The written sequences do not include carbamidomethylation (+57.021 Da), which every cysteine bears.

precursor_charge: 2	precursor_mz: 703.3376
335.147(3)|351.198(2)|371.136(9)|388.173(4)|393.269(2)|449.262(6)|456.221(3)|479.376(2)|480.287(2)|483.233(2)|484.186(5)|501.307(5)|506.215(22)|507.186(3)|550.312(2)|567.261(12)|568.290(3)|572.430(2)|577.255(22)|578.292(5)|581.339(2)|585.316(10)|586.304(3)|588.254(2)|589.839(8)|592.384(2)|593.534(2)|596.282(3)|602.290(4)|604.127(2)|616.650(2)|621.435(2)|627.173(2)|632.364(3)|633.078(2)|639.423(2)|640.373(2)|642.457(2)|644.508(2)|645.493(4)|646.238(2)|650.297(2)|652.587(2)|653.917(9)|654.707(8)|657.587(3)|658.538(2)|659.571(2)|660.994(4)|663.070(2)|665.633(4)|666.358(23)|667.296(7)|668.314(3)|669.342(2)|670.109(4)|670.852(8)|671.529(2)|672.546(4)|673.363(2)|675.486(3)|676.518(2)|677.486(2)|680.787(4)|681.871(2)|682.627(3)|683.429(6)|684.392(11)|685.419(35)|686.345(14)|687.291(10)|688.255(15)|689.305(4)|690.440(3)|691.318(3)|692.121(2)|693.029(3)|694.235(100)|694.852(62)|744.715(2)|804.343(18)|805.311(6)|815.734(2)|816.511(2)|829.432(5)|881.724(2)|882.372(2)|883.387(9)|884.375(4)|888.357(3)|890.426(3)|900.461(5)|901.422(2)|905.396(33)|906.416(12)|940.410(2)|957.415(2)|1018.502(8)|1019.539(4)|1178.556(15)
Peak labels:
335.147  y2
371.136  b3-NH3
388.173  b3
483.233  b4-H2O
506.215  y4
577.255  y5
602.290  b5
694.852  p-NH3 2+
829.432  b7
900.461  b8
905.396  y8
1018.502  y9
1178.556  y10
First choice: QVCITVQAGNCR [99%]
Modified residues: only the fixed ones; Chemical formula: C55H96N20O19S2; Calculated monoisotopic mass: 1404.6602 Da; Precursor mass error: +0.3 ppm; Bond coverage: 7 of 11; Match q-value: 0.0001; From protein: Pherophorin domain-containing protein (CHLRE_24g755997v5, A0A2K3CN56); Observed mass: 1404.661 Da; Stretches of unproven order: Q1-V2, V6-Q7, G9-N10, C11-R12

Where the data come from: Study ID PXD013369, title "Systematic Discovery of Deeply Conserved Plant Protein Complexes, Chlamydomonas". The sample was obtained from Chlamydomonas reinhardtii. The sample: run type: fraction series; material: whole cells; fraction: 50. The protein sample was treated with trypsin for digestion. The technique used to fragment the peptides was CID.